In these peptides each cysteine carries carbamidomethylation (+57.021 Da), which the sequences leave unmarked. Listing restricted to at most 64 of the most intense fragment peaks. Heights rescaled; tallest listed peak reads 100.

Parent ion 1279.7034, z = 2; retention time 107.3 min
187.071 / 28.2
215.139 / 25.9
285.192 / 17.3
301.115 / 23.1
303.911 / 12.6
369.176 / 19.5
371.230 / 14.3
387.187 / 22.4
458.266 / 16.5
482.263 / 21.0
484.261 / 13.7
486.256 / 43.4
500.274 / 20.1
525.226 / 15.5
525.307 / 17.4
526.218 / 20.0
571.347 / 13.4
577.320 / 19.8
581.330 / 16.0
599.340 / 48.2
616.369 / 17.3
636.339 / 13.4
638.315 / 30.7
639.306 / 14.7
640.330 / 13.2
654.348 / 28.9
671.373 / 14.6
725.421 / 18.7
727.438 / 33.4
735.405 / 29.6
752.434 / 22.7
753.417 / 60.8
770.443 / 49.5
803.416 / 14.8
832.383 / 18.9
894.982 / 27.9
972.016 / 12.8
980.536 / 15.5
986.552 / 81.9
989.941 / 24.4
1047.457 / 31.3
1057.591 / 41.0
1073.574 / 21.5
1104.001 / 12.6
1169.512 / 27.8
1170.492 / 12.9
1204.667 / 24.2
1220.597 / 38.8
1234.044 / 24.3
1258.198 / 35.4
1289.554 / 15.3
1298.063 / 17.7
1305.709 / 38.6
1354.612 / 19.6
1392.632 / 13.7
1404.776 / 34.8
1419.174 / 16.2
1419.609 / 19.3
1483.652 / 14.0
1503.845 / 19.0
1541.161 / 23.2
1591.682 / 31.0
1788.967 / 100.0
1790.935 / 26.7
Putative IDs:
1. VETGVLK(+43.01)PGMVVTFAPVNVTTEVK	40%
Neutral mass: 2557.392 Da
Interpreted peaks: 285.192 = internal LK(+43.01), 369.176 = b(4)-H2O, 371.230 = internal TGVL, 387.187 = b(4), 458.266 = y(4)-H2O, 484.261 = internal PGMVV, 486.256 = b(5), 571.347 = a(6), 577.320 = y(5), 581.330 = b(6)-H2O, 599.340 = b(6), 752.434 = y(14)++, 753.417 = b(7)-NH3, 770.443 = b(7), 894.982 = y(17)++, 972.016 = y(18)-NH3++, 980.536 = y(18)++, 986.552 = y(9), 1057.591 = y(10), 1204.667 = y(11), 1305.709 = y(12), 1404.776 = y(13), 1503.845 = y(14), 1788.967 = y(17)

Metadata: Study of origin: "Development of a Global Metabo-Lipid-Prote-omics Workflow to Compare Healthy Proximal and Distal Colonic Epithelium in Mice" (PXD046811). The material is from Mus musculus. Sample conditions: genotype: wild type; health: healthy. Protease used: trypsin. MS2 spectra: HCD, acquired on Q Exactive HF-X.